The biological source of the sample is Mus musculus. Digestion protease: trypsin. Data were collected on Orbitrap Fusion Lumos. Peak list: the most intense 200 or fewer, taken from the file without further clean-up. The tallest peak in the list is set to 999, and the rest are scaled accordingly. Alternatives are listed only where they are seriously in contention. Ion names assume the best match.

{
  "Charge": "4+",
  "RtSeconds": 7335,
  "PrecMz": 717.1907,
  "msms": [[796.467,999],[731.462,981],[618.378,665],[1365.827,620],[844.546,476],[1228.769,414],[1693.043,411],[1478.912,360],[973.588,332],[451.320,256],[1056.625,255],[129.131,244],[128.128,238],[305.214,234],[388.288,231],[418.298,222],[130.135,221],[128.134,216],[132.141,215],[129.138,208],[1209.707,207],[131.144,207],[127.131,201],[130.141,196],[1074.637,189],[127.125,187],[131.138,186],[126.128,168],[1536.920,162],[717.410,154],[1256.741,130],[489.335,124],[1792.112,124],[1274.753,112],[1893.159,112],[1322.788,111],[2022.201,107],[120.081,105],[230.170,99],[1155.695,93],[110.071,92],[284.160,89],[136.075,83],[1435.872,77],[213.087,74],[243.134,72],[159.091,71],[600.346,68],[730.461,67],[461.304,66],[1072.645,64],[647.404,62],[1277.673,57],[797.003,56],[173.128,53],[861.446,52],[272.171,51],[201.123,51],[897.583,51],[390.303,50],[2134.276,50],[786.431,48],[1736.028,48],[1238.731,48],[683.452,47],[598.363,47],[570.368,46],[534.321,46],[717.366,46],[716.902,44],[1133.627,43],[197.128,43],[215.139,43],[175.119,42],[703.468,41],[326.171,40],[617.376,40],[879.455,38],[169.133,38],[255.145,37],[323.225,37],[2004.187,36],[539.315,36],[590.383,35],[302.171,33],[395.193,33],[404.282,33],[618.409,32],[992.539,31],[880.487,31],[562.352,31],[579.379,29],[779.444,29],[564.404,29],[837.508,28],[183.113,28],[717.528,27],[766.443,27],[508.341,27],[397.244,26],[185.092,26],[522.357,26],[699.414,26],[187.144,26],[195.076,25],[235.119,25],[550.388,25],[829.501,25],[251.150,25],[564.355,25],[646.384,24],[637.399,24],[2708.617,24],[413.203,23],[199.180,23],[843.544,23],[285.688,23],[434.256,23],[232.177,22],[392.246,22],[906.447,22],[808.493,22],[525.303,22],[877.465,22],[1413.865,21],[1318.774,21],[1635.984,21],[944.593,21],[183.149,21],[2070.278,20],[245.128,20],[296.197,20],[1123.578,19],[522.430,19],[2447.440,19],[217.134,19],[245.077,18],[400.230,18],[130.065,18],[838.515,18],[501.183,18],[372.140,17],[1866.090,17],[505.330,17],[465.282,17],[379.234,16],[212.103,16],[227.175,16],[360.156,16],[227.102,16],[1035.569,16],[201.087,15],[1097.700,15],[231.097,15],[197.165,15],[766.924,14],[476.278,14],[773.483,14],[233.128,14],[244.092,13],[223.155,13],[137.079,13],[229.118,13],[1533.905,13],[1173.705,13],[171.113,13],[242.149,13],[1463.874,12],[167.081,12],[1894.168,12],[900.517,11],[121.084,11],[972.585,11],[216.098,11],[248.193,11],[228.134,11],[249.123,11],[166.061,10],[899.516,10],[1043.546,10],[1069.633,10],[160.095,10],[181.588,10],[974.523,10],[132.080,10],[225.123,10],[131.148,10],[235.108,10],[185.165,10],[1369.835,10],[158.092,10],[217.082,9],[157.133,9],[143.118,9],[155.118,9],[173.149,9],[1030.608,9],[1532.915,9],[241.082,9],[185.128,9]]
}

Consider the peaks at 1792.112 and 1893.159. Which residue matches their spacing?
The two peaks differ by 101.047; this matches threonine (T), residue mass 101.048.

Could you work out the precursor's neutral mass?
Result 2864.734 Da; calc: (m/z − 1.00728) × 4.

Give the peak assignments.
175.119 y1 | 272.171 y2 | 400.230 y3 | 600.346 y5 | 699.414 y6 | 796.467 y7 | 1228.769 y8 | 1365.827 y9 | 1478.912 y10 | 1693.043 y12 | 1792.112 y13 | 1893.159 y14 | 2022.201 y15 | 418.298 b1 | 489.335 b2 | 618.378 b3 | 731.462 b4 | 844.546 b5 | 973.588 b6 | 1074.637 b7 | 1173.705 b8 | 1274.753 b9 | 2070.278 b13 | 158.092 y1-NH3 | 255.145 y2-NH3 | 779.444 y7-NH3 | 2004.187 y15-H2O | 1056.625 b7-H2O | 1155.695 b8-H2O | 1256.741 b9-H2O | 1369.835 b10-H2O | 390.303 a1 | 590.383 a3 | 703.468 a4 | 169.133 internal-PV-CO | 173.128 internal-TV-CO | 183.113 internal-TV-H2O | 187.144 internal-TL-CO | 197.128 internal-PV | 199.180 internal-LL-CO | 201.087 internal-AE | 201.123 internal-TV | 213.087 internal-ET-H2O | 215.139 internal-TL | 223.155 internal-IH-CO | 225.123 internal-EL-H2O | 227.175 internal-LL | 231.097 internal-ET | 242.149 internal-LQ | 243.134 internal-EL | 251.150 internal-IH | 284.160 internal-PVS | 302.171 internal-TVT | 397.244 internal-PVSL | 465.282 internal-TLIH | 525.303 internal-PVSLQ | 570.368 internal-HK[TMTpro] | 683.452 internal-IHK[TMTpro] | 110.071 H immonium | 305.214 whole tag | 126.128 tag reporter | 127.125 tag reporter | 127.131 tag reporter | 128.128 tag reporter | 128.134 tag reporter | 129.131 tag reporter | 129.138 tag reporter | 130.135 tag reporter | 130.141 tag reporter | 131.138 tag reporter | 131.144 tag reporter | 131.148 tag reporter | 132.141 tag reporter | 1894.168 y14 13C

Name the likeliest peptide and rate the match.
[TMTpro]-IAELLETVTLIHK[TMTpro]PVSLQPR (confidence 99%)

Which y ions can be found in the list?
y1, y2, y3, y5, y6, y7, y8, y9, y10, y12, y13, y14 and y15.

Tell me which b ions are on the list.
b1, b2, b3, b4, b5, b6, b7, b8, b9 and b13.

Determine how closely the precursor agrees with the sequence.
From the calculated m/z, 717.1910, an error of -0.4 ppm follows.